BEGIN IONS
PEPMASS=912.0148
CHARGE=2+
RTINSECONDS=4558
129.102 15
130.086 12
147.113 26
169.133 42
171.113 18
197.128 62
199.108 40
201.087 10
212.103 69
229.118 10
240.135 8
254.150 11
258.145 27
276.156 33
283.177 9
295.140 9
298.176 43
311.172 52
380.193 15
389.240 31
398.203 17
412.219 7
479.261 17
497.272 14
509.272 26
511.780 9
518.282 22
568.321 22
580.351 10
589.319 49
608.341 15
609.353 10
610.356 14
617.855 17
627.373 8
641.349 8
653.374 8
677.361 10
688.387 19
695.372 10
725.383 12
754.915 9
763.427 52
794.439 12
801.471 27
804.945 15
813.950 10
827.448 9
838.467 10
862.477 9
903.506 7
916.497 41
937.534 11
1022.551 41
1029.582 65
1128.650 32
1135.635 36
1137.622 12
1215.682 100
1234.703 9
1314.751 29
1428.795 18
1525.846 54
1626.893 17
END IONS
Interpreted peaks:
129.102,y1-H2O+
130.086,y1-NH3+
147.113,y1+
169.133,a2+
171.113,int. VA
197.128,b2+
199.108,int. PT
201.087,int. AE
212.103,int. PN
229.118,int. ID
258.145,y2-H2O+
276.156,y2+
298.176,b3+
311.172,int. PNV
389.240,y3+
398.203,int. PNVS
412.219,int. TPNV
497.272,int. PNVSV
509.272,b5+
518.282,y4+
589.319,y5+
608.341,b6+
610.356,int. PNVSVI
677.361,b7-H2O+
688.387,y6+
695.372,b7+
754.915,y14-NH3++
763.427,y14++
794.439,b8+
801.471,y7+
804.945,y15-H2O++
813.950,y15++
862.477,y16++
903.506,p-NH3++
916.497,y8+
1022.551,b10+
1029.582,y9+
1128.650,y10+
1135.635,b11+
1215.682,y11+
1234.703,b12+
1314.751,y12+
1428.795,y13+
1525.846,y14+
1626.893,y15+
Call: VPTPNVSVIDLVAEIEK
Confidence in the match: 0.99
Not ruled out: none
Modified residues: none; Chemical formula: C82H139N19O27; Monoisotopic mass: 1822.0088 Da; Precursor mass error: +3.4 ppm; Intensity explained: 86%; Bonds covered: 16 of 16; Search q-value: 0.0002; Precursor neutral mass: 1822.015 Da

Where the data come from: Digestion was done with trypsin. The instrument was Orbitrap Exploris 480, and the fragmentation method was HCD.